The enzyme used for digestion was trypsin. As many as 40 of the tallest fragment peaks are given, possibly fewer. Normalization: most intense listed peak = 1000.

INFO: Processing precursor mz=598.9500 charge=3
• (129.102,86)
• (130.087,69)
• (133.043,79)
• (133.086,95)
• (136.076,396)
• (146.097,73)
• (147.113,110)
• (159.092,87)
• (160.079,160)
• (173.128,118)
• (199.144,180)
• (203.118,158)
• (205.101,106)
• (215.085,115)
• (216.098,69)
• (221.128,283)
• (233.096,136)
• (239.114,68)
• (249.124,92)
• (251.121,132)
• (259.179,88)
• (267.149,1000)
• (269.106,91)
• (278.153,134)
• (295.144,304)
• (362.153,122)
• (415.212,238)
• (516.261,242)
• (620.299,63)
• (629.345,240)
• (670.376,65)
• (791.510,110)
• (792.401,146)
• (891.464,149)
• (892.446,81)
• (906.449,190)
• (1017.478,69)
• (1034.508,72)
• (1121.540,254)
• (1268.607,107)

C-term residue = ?
It is lysine (K).

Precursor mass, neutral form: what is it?
M = (m/z − 1.00728) × 3 = 1793.828 Da.

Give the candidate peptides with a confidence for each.
FFMTFSQNYLTHMK
Estimated probability: 0.99

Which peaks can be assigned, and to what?
a2 = 267.149 | Y immonium = 136.076 | b2 = 295.144 | int TF-CO = 221.128 | y9 = 1121.540 | y4 = 516.261 | y5 = 629.345 | y3 = 415.212 | y7 = 906.449 | y6 = 792.401 | int MT = 233.096 | y2 = 278.153 | int MT-H2O = 215.085 | y1 = 147.113 | y10 = 1268.607 | int MT-CO = 205.101 | int TF = 249.124 | int HM = 269.106 | y1-H2O = 129.102 | y8 = 1034.508 | y1-NH3 = 130.087 | y8-NH3 = 1017.478 | int SQ = 216.098 | int TH = 239.114